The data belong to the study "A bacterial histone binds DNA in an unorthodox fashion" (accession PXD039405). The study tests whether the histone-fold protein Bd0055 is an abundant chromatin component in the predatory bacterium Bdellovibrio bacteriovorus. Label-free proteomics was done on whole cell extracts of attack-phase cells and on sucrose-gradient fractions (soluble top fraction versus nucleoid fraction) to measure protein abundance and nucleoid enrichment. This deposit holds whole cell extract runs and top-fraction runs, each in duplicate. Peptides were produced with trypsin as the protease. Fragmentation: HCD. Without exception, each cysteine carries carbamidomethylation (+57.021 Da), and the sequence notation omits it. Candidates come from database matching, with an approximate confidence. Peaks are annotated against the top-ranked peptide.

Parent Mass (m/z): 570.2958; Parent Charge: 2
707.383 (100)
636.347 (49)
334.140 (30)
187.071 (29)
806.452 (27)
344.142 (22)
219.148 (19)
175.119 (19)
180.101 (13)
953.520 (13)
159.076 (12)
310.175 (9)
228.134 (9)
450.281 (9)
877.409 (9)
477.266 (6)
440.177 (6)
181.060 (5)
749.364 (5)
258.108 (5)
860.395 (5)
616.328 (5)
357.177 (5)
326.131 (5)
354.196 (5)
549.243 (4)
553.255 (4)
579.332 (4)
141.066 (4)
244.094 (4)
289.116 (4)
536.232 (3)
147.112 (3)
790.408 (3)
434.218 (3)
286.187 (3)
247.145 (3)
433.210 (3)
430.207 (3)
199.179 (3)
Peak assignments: 159.076 a2, 175.119 y1, 187.071 b2, 219.148 int. FV-CO, 228.134 int. VAG, 247.145 int. FV, 258.108 int. AGE, 286.187 y2-NH3, 334.140 b3, 354.196 y6(2+), 357.177 int. VAGE, 433.210 b4, 450.281 y3, 477.266 y8(2+), 636.347 y5, 707.383 y6, 806.452 y7, 953.520 y8
Candidate: GEFVAGEFKR (99%)
Mods: none
Elemental formula: C52H78N14O15
Monoisotopic mass: 1138.5771 Da
Precursor mass error: -0.1 ppm
Share of listed intensity explained: 73%
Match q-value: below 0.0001
Order not shown by the fragments: G1-E2, G6-E7, F8-K9